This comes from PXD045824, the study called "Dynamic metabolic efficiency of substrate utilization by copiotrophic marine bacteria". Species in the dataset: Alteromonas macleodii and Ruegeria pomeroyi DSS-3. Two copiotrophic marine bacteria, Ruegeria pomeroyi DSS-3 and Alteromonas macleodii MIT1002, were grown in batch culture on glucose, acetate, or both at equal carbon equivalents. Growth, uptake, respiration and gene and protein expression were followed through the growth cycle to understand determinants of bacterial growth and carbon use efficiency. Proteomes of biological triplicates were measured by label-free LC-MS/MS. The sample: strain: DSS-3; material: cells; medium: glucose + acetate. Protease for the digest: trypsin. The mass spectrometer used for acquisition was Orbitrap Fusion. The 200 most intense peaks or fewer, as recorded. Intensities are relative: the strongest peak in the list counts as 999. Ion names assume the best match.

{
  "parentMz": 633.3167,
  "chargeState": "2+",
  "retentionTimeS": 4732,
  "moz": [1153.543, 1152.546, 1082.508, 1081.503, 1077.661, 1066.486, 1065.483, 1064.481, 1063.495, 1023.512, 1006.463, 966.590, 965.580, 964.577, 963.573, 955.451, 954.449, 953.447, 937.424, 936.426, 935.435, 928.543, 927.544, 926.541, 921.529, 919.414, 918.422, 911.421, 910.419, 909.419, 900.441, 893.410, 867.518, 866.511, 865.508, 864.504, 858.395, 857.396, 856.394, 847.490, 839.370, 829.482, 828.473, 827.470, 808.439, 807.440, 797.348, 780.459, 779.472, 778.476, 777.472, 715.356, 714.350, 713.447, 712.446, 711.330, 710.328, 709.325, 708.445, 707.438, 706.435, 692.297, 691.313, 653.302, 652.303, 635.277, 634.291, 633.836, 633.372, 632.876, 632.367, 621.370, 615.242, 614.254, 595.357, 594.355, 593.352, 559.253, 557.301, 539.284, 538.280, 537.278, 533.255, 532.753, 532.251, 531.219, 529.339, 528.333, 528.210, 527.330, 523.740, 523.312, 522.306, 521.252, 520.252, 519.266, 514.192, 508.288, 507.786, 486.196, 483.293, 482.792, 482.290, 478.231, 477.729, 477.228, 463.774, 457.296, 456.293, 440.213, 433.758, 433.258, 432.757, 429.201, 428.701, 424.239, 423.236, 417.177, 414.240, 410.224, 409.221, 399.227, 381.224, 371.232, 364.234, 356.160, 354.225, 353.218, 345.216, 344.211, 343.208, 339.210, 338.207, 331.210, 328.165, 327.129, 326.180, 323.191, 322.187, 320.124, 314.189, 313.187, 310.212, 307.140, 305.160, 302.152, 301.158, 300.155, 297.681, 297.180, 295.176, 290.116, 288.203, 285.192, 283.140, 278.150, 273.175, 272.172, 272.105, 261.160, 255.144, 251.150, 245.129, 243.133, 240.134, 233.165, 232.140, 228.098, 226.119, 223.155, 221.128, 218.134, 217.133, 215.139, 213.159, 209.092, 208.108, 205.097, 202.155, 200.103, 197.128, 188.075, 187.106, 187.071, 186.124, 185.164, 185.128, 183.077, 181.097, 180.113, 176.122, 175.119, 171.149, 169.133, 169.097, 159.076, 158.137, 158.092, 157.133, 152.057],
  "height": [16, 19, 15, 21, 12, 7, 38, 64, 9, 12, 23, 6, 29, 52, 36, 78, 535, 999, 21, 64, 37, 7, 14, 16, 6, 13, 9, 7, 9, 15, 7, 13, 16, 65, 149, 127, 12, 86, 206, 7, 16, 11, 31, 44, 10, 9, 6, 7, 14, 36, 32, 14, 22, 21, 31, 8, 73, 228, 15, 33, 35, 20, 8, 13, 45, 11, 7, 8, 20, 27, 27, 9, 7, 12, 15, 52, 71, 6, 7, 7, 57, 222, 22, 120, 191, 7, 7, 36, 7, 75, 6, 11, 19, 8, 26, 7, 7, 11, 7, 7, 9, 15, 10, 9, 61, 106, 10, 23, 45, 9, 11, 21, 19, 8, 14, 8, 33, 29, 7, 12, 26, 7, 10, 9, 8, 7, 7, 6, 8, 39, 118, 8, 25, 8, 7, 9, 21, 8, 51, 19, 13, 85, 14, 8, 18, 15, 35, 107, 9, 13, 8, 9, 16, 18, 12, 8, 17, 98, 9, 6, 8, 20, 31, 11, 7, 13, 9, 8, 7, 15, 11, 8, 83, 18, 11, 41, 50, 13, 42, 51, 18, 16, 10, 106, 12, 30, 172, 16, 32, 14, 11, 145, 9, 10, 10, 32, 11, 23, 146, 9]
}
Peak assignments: a2 (157.133), y1-NH3 (158.092), a2 13C (158.137), y1 (175.119), y1 13C (176.122), b2 (185.128), int AQ (200.103), int FG (205.097), int PF-CO (217.133), int PF-CO 13C (218.134), int QP (226.119), int PF (245.129), a3 (285.192), b3-H2O (295.176), int PFG (302.152), y2-NH3 (305.160), b3 (313.187), b3 13C (314.189), int FGD (320.124), y2 (322.187), y2 13C (323.191), int PFGD (417.177), y3 (423.236), y3 13C (424.239), y7 2+ (428.701), y7 2+ 13C (429.201), y8 2+ (477.228), y8 2+ 13C (477.729), y8 2+ 13C2 (478.231), y4-H2O (519.266), y4-NH3 (520.252), y4-NH3 13C (521.252), int PFGDN (531.219), y9-H2O 2+ (532.251), y9-H2O 2+ 13C (532.753), y9-H2O 2+ 13C2 (533.255), y4 (537.278), y4 13C (538.280), y4 13C2 (539.284), y5-NH3 (635.277), y5 (652.303), y5 13C (653.302), y6-H2O (691.313), y6-NH3 (692.297), y6 (709.325), y6 13C (710.328), y6 13C2 (711.330), y7-NH3 (839.370), y7 (856.394), y7 13C (857.396), y7 13C2 (858.395), y8-H2O (935.435), y8-NH3 (936.426), y8-NH3 13C (937.424), y8 (953.447), y8 13C (954.449), y8 13C2 (955.451), y9-H2O (1063.495), y9-NH3 (1064.481), y9-NH3 13C (1065.483), y9-NH3 13C2 (1066.486), y9 (1081.503), y9 13C (1082.508), y10 (1152.546), y10 13C (1153.543)
Best match: LAQPFGDNTFR
Confidence in the match: 99%
Mods: none | Precursor error: -0.9 ppm | Intensity explained: 61% | Bond coverage: 10 of 10 | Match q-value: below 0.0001 | Neutral mass: 1264.619 Da | Residues the ladder does not order: none